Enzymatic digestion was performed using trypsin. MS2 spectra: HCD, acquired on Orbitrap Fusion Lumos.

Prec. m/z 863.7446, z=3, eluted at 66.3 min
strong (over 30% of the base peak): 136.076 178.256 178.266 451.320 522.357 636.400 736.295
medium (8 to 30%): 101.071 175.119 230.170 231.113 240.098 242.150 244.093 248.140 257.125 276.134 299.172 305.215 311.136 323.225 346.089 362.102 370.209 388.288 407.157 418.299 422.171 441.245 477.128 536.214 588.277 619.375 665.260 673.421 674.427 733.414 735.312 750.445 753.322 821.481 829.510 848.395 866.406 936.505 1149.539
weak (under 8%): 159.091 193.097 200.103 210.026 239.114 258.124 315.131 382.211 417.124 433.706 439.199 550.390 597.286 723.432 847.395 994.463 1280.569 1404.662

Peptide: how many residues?
20 residues in total.

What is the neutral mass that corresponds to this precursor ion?
From (m/z − 1.00728) × 3 we get 2588.212 Da.

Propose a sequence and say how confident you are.
QFYDQALQQAVMDDDANNAK[TMTpro] (confidence 0.99)

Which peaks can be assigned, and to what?
| m/z | ion |
|---|---|
| 101.071 | a1 |
| 136.076 | immonium Y |
| 200.103 | int QA |
| 242.150 | int LQ |
| 244.093 | int DQ |
| 248.140 | a2 |
| 257.125 | int QQ |
| 258.124 | b2-H2O |
| 276.134 | b2 |
| 299.172 | int QAV |
| 305.215 | tag ion |
| 315.131 | int DQA |
| 346.089 | int DDD |
| 362.102 | int MDD |
| 370.209 | int LQQ |
| 407.157 | int YDQ |
| 417.124 | int DDDA |
| 422.171 | b3-NH3 |
| 439.199 | b3 |
| 441.245 | int QALQ |
| 451.320 | y1 |
| 477.128 | int MDDD |
| 522.357 | y2 |
| 536.214 | b4-H2O |
| 619.375 | y3-NH3 |
| 636.400 | y3 |
| 665.260 | b5-NH3 |
| 733.414 | y4-NH3 |
| 735.312 | b6-H2O |
| 736.295 | b6-NH3 |
| 750.445 | y4 |
| 753.322 | b6 |
| 821.481 | y5 |
| 848.395 | b7-H2O |
| 866.406 | b7 |
| 936.505 | y6 |
| 994.463 | b8 |
| 1149.539 | y8-NH3 |
| 1280.569 | y9-NH3 |

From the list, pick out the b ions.
b2, b3, b6, b7 and b8.

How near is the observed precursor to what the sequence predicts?
The calculated m/z is 863.7452, so the error is -0.7 ppm.

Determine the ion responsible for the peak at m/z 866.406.
m/z 866.406 is identified as b7, representing the first 7 residues (QFYDQAL), charge 1+.

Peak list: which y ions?
y1, y2, y3, y4, y5 and y6.